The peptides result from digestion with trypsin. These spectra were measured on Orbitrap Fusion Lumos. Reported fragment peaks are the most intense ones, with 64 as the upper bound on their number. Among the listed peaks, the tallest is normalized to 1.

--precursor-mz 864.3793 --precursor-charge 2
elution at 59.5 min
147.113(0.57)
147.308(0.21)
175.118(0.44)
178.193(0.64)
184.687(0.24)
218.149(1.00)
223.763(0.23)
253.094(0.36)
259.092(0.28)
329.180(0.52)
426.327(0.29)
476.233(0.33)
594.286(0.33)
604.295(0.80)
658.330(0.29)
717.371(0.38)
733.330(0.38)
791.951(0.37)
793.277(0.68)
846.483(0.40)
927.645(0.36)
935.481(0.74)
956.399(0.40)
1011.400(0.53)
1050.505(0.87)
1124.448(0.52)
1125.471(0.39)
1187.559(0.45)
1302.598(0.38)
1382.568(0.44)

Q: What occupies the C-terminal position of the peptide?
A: K, that is, lysine.

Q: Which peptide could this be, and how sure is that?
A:
1. FDYDHDAFLGAEEAK (prob. 0.99)

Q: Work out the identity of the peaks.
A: 147.113 (y1+), 218.149 (y2+), 253.094 (int. DH), 259.092 (int. EE), 329.180 (y3-H2O+), 476.233 (y4+), 594.286 (y11++), 604.295 (y6+), 717.371 (y7+), 733.330 (y13++), 793.277 (b6+), 935.481 (y9+), 1050.505 (y10+), 1187.559 (y11+), 1302.598 (y12+)

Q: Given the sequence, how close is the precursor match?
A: Compared with the calculated m/z (864.3810), the error amounts to -2.0 ppm.

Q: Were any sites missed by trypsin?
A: Zero.

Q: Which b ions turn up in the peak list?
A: b6.

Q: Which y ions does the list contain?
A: y1, y2, y4, y6, y7, y9, y10, y11, y12 and y13.